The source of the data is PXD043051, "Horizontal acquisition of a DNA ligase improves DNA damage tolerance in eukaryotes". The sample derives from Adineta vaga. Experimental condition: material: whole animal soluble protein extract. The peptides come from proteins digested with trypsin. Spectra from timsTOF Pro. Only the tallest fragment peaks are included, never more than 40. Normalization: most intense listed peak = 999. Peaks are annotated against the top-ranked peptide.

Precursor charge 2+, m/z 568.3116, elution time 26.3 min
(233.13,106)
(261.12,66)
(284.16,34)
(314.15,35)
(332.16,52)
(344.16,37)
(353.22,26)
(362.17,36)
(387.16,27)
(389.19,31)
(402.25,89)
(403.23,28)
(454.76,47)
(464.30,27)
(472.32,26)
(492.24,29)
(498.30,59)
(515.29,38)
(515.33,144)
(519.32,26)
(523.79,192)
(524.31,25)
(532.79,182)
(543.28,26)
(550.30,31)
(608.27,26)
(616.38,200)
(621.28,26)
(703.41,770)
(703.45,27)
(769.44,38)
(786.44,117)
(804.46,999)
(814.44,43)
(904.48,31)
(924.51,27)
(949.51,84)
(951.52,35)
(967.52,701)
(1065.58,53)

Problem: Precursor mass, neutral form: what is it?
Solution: M = (m/z − 1.00728) × 2 = 1134.609 Da.

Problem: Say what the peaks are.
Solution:
402.25 y3 +VQR
515.33 y4 +I
616.38 y5 +T
703.41 y6 +S
804.46 y7 +T
967.52 y8 +Y
532.79 y9++ +P
332.16 b3 +APY
621.28 b6 +TST
498.30 y4-NH3
786.44 y7-H2O
949.51 y8-H2O
523.79 y9-H2O++
314.15 b3-H2O
233.13 PY-CO internal
261.12 PY internal
362.17 PYT internal

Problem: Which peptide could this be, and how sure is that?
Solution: APYTSTIVQR (almost certain, 99%)

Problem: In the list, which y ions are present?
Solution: y3, y4, y5, y6, y7, y8 and y9.

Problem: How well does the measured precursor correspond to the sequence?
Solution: Using the theoretical m/z of 568.3089, one obtains an error of +4.7 ppm.

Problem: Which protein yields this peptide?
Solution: Glutamyl-tRNA(Gln) amidotransferase subunit A, mitochondrial (IZO911_LOCUS37362, A0A815IC77, Adineta steineri), residues 81 to 90; the same sequence is also encoded elsewhere (other genes: 5).